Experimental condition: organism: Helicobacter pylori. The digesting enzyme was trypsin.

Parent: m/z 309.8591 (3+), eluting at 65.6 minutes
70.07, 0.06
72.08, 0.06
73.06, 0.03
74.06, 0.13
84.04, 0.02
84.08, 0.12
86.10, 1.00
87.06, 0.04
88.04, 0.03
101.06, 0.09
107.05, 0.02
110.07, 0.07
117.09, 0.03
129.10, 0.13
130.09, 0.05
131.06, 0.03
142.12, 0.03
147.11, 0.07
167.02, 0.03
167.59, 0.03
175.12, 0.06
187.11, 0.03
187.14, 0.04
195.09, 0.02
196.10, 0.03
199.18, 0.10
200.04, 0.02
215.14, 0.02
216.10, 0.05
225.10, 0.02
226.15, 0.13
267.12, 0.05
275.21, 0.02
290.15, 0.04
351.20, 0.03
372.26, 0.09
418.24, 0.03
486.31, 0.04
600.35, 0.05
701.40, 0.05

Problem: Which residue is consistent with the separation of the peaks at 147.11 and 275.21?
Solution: Gap 128.10: lysine (K), residue mass 128.09.

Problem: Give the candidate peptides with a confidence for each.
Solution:
* LLTNNPKK | near certain

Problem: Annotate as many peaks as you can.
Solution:
- imm(P), 70.07
- y1^2+, 74.06
- imm(K-NH3), 84.08
- imm(L/I), 86.10
- imm(N), 87.06
- y1-H2O, 129.10
- y1-NH3, 130.09
- y1, 147.11
- internal LT-CO, 187.14
- a2, 199.18
- internal LT, 215.14
- internal TN, 216.10
- internal PK, 226.15
- y2, 275.21
- y6^2+, 351.20
- y3, 372.26
- y4, 486.31
- y5, 600.35
- y6, 701.40

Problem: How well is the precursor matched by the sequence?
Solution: Calculated m/z: 309.8589; error: +0.6 ppm.

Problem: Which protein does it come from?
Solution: GTP cyclohydrolase-2 (ribA, O08315, Helicobacter pylori), residues 147 to 154.